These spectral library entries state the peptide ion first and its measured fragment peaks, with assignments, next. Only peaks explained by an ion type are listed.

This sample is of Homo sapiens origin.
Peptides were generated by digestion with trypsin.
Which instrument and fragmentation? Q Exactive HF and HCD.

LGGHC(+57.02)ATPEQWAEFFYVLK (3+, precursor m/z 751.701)
mz: 159.092; ab: 100; ion: immonium W
mz: 697.308; ab: 71; ion: b7
mz: 1016.544; ab: 46; ion: y8
mz: 355.161; ab: 35; ion: int. PEQ
mz: 679.297; ab: 33; ion: b7-H2O
mz: 945.507; ab: 32; ion: y7
mz: 1051.461; ab: 32; ion: b10
mz: 227.103; ab: 31; ion: int. PE
mz: 129.102; ab: 29; ion: y1-H2O
mz: 120.081; ab: 27; ion: immonium F
mz: 147.113; ab: 26; ion: y1
mz: 816.465; ab: 26; ion: y6
mz: 1202.624; ab: 23; ion: y9
mz: 136.076; ab: 20; ion: immonium Y
mz: 260.197; ab: 19; ion: y2
mz: 923.401; ab: 19; ion: b9
mz: 596.262; ab: 18; ion: b6
mz: 522.329; ab: 18; ion: y4
mz: 130.086; ab: 18; ion: y1-NH3
mz: 669.396; ab: 17; ion: y5
mz: 669.314; ab: 14; ion: a7
mz: 359.264; ab: 13; ion: y3
mz: 199.108; ab: 13; ion: int. TP
mz: 525.223; ab: 13; ion: b5
mz: 458.207; ab: 11; ion: int. FFY
mz: 526.233; ab: 10; ion: b10++
mz: 365.194; ab: 9; ion: b4
mz: 337.198; ab: 8; ion: a4
Probability correct: 0.99